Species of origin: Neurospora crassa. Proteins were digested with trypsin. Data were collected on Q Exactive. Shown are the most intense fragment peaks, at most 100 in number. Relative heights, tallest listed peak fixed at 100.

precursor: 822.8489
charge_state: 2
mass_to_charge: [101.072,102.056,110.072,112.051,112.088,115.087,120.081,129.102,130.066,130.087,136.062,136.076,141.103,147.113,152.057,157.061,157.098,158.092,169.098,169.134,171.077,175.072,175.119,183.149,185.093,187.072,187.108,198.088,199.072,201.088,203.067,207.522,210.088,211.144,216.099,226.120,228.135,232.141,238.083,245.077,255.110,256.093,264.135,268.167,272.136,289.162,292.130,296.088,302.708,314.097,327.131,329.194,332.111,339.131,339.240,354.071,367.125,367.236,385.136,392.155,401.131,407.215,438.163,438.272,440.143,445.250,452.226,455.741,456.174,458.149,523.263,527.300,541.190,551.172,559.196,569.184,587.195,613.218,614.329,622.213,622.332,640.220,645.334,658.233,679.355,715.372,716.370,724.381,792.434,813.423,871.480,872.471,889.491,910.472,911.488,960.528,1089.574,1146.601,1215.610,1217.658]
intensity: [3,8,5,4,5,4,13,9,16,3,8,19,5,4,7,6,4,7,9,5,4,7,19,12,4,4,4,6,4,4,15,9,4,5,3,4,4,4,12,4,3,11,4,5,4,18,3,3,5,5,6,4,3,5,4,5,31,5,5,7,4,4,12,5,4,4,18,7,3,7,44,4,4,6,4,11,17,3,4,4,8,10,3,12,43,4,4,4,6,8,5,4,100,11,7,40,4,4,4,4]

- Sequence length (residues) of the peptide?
  It has 16 residues.

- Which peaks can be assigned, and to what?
  immonium E at 102.056, immonium R-NH3 at 112.088, int(GV-CO) at 129.102, immonium Y at 136.076, int(AP-CO) at 141.103, int(GV) at 157.098, y1-NH3 at 158.092, int(AP) at 169.098, a2 at 175.072, y1 at 175.119, int(PI-CO) at 183.149, int(GE) at 187.072, int(EA) at 201.088, b2 at 203.067, int(PI) at 211.144, int(GVA) at 228.135, y2 at 232.141, int(DE) at 245.077, int(PIG) at 268.167, y3-NH3 at 272.136, y3 at 289.162, int(AYG) at 292.130, b3-H2O at 314.097, b3 at 332.111, int(ES(+79.97)G) at 354.071, int(PIGV) at 367.236, b4-H3PO4 at 401.131, int(PIGVA) at 438.272, y9^2+ at 445.250, y4 at 452.226, b5-H3PO4 at 458.149, y5 at 523.263, b6-H3PO4 at 587.195, y6 at 622.332, b7-H3PO4 at 658.233, y7 at 679.355, y8 at 792.434, y9-NH3 at 872.471, y9 at 889.491, y10 at 960.528, y11 at 1089.574, y12 at 1146.601, y13-H3PO4 at 1215.610

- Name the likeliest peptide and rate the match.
  SDES(+79.97)GEAPIGVAYGGR, probability 99%

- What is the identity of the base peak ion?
  What appears at m/z 889.491 is y9, namely the last 9 residues (PIGVAYGGR), charge 1+.

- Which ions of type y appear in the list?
  y1, y2, y3, y4, y5, y6, y7, y8, y9, y10, y11 and y12.

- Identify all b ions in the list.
  b2 and b3.

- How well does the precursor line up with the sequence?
  Error in ppm: +0.2 (calculated m/z 822.8487).